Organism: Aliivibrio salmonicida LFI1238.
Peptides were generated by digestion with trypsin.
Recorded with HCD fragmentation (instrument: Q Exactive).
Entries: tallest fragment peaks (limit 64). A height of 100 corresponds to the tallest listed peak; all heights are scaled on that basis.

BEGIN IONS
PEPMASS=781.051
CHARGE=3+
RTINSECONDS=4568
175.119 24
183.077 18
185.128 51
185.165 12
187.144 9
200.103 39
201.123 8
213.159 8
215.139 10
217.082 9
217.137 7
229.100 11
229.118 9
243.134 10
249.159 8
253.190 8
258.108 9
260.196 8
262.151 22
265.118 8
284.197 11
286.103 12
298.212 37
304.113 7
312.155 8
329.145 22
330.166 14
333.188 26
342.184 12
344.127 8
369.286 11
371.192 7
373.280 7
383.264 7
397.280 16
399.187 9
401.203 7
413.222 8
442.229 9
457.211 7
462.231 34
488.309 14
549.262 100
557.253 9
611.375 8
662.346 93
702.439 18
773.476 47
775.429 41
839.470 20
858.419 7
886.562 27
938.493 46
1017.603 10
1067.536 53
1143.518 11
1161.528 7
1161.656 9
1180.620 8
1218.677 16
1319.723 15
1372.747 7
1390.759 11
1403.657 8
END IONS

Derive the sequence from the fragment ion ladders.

At charge 3+, a precursor m/z of 781.051 gives a neutral mass of 2340.131 Da.

Beginning at water plus a proton (19.018), read the y ions from the C-terminus:
y1 175.119: +156.101 = R
y2 262.151: +87.032 = S
y3 333.188: +71.037 = A
y4 462.231: +129.043 = E
y5 549.262: +87.031 = S
y6 662.346: +113.084 = L/I
y7 775.429: +113.083 = L/I
y8 938.493: +163.064 = Y
y9 1067.536: +129.043 = E
y10 1180.620: +113.084 = L/I
MH+ minus the last y ion: 1160.52 = unidentified residues

Beginning at a proton (1.007), read the b ions from the N-terminus:
b2 200.103: +199.096 = possibly A + Q
b3 329.145: +129.042 = E
b4 442.229: +113.084 = L/I
b5 557.253: +115.024 = D
b? 858.419: +301.166 = unidentified residues
b? 1161.528: +303.109 = unidentified residues
b? 1403.657: +242.129 = possibly E + L/I, or K + N

The steps fix [gap 199.096]ELD[gap 301.166][gap 303.109]LEYLLSEASR, where a mass stands for residues that they leave open. Mass does not tell L from I, so L stands for either.

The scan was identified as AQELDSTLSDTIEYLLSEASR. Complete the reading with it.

199.096 Da is AQ, whose residues add up to 199.096.
301.166 Da is STL, whose residues add up to 301.164.
303.109 Da is SDT, whose residues add up to 303.107.
The whole peptide comes to 2340.133 Da, against 2340.131 measured.

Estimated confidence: confident
Peak identities: 549.262 = y5, 662.346 = y6, 1067.536 = y9, 938.493 = y8, 775.429 = y7, 200.103 = b2, 462.231 = y4, 333.188 = y3, 175.119 = y1, 329.145 = b3, 262.151 = y2, 183.077 = b2-NH3, 330.166 = int DTI, 286.103 = int DST-H2O, 1143.518 = b11-H2O, 215.139 = int TL, 243.134 = int EL, 258.108 = int QE, 557.253 = b5, 229.118 = int LD, 187.144 = int TL-CO, 442.229 = b4, 217.082 = int DT, 312.155 = int DTI-H2O, 201.123 = int LS, 1180.620 = y10, 1403.657 = b13, 1161.528 = b11, 304.113 = int DST, 371.192 = int QEL, 858.419 = b8, 401.203 = int LSEA
Probable second peptide in the scan: IALVVDPMLATGGSMIATLDLLK, charge 3, m/z 781.44; its peaks: 185.128 = b2, 260.196 = y2, 298.212 = b3, 373.280 = y3, 397.280 = b4, 488.309 = y4, 611.375 = b6, 702.439 = y6, 773.476 = y7, 839.470 = b8, 886.562 = y8, 1017.603 = y9, 1161.656 = y11, 1218.677 = y12, 1319.723 = y13, 1390.759 = y14